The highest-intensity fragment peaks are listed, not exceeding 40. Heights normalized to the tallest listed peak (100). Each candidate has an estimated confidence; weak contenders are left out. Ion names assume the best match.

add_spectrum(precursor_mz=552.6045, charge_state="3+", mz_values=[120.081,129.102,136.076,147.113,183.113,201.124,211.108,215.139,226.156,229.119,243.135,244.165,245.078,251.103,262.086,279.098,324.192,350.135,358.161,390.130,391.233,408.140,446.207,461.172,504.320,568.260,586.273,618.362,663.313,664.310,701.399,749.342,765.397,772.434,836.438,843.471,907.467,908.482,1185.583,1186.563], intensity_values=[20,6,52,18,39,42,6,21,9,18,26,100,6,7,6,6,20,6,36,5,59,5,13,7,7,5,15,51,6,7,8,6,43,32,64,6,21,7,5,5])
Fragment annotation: y1 +K (147.11); y2 +P (244.17); y3 +F (391.23); y4 +L (504.32); y5 +N (618.36); y6 +M(ox) (765.40); y7 +A (836.44); y8 +A (907.47); y10 +DY (1185.58); b2 +EV (229.12); b5 +LED (586.27); b6 +Y (749.34); y1-H2O (129.10); y2-H2O (226.16); y6-CH4SO (701.40); y7-CH4SO (772.43); y8-CH4SO (843.47); b2-H2O (211.11); b3-H2O (324.19); b5-H2O (568.26); a2 (201.12); LE-CO internal (215.14); LE internal (243.14); ED internal (245.08); DY-CO internal (251.10); M(ox)N internal (262.09); DY internal (279.10); DYA internal (350.14); LED internal (358.16); EDY-H2O internal (390.13); EDY internal (408.14); AM(ox)NL internal (446.21); imm(F) (120.08); imm(Y) (136.08)
Sequence: EVLEDYAAM(ox)NLFPK
Confidence in the match: 0.98
Molecular formula: C75H114N16O24S | Calculated monoisotopic mass: 1654.7913 Da | Explained intensity: 91% | Cleavages seen: 11 of 13 | Organism: Trichoplusia ni | Measured neutral mass: 1654.792 Da | Residues whose order the peaks leave open: E1-V2, L3-E4

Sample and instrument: The study's record names Spodoptera frugiperda and Trichoplusia ni. Experimental condition: strain: High Five; material: cells; extract: tryptic peptides, high pH reversed-phase prefractionated; method: MaxQuant Andromeda peak list, HCD FTMS. Proteolysis was carried out with trypsin. Fragments with a clear isotope pattern were recalculated as singly charged ions.